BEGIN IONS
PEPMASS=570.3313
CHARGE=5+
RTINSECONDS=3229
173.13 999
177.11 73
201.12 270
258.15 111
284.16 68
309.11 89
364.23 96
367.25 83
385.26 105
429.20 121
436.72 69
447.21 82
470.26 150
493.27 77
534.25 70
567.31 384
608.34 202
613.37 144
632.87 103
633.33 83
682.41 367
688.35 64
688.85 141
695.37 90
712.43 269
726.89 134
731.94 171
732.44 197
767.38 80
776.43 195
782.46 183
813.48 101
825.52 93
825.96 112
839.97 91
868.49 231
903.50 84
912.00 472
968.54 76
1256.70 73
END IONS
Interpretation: SLSGIVKQVLSGDTVVIRATKGAPPPEK - probable
Mass error: -1.0 ppm
Matched intensity: 66%
Matched peaks:
173.13	a2
201.12	b2
258.15	y2-H2O
284.16	y5 2+
470.26	y4
567.31	y5
608.34	y18 3+
632.87	y12 2+
682.41	y13 2+
695.37	y7
731.94	y14 2+
732.44	y14 2+ isotope
782.46	y15 2+
813.48	b8
839.97	y16 2+
868.49	y17 2+
903.50	y18-NH3 2+
912.00	y18 2+
968.54	y19 2+

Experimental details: Organism of origin: Drosophila melanogaster. Sample conditions: material: ovary; genotype: transgenic Zucchini-TurboID; treatment: bait: Zucchini-TurboID; extract: streptavidin-enriched biotinylated peptides. The enzyme used for digestion was trypsin. Tandem mass spectra were obtained on Orbitrap Eclipse by means of HCD fragmentation.